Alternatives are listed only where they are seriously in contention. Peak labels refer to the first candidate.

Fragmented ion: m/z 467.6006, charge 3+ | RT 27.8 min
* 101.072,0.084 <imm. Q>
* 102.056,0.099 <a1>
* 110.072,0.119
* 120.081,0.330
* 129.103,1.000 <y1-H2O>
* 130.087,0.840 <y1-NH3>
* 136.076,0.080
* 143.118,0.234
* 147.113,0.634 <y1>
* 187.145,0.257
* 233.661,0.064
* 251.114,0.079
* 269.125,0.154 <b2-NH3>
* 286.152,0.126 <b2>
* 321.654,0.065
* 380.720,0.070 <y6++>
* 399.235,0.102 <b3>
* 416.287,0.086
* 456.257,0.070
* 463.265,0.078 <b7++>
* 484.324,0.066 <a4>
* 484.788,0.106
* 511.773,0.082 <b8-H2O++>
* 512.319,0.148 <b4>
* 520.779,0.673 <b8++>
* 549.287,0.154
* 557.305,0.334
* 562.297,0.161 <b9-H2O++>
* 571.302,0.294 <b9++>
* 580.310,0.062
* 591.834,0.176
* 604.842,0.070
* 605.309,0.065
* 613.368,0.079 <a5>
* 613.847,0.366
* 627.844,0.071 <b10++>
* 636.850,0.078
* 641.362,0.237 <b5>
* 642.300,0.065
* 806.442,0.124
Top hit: ERLIEQRDTLK
How sure: 99%
Alternative assignments: none
Modifications: none
Calculated mass: 1399.7783 Da
Backbone bonds with an ion: 8 of 10
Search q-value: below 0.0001
From protein: Protein Hook homolog 1 (Hook1, Q8BIL5)
Protein positions: 414-424
Taxon: Mus musculus
Order not shown by the fragments: E1-R2, Q6-R7

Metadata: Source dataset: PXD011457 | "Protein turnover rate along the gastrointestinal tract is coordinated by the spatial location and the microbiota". The sample comes from Mus musculus. Sample conditions: fraction: SAX fraction pH 11. Peptides were generated by digestion with trypsin. Fragmentation | HCD.